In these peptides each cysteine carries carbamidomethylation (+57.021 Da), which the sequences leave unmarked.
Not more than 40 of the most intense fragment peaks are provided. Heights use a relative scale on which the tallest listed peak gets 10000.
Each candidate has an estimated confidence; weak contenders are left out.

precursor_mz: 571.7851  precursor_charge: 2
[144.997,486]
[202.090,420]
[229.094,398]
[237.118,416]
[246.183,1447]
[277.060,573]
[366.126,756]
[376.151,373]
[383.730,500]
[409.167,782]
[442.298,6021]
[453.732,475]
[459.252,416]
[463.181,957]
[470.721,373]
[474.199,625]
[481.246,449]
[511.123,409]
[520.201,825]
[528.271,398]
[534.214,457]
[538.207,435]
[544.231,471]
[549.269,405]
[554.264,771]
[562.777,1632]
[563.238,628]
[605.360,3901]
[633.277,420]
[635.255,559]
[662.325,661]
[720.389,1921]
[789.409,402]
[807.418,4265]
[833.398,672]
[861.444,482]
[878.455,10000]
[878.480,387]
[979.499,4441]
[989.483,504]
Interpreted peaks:
246.18 y2+ +VK
442.30 y4+ +PV
605.36 y5+ +Y
720.39 y6+ +D
807.42 y7+ +S
878.46 y8+ +A
979.50 y9+ +T
538.21 b5+
789.41 y7-H2O+
481.25 y9-H2O++
520.20 b5-H2O+
237.12 a2+
562.78 p-H2O++
366.13 internal SDY
463.18 internal SDYP
Best hit: YTASDYPVVK (confidence 0.99)
Modifications: none | Calculated mass: 1141.5655 Da | Mass error: -8.7 ppm | Explained intensity: 75% | Bonds covered: 7 of 9 | Source protein: Zona pellucida sperm-binding protein 4 (ZP4, Q9BH11) | Protein positions: 331-340 | Taxon: Bos taurus | Observed mass: 1141.556 Da | Termini: one end was not made by the enzyme | Order not fixed by the main ion series: P7-V8, V9-K10

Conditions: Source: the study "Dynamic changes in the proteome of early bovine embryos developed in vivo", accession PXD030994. The sample under study is from Bos taurus. Proteins were proteolysed with trypsin. MS used: timsTOF Pro.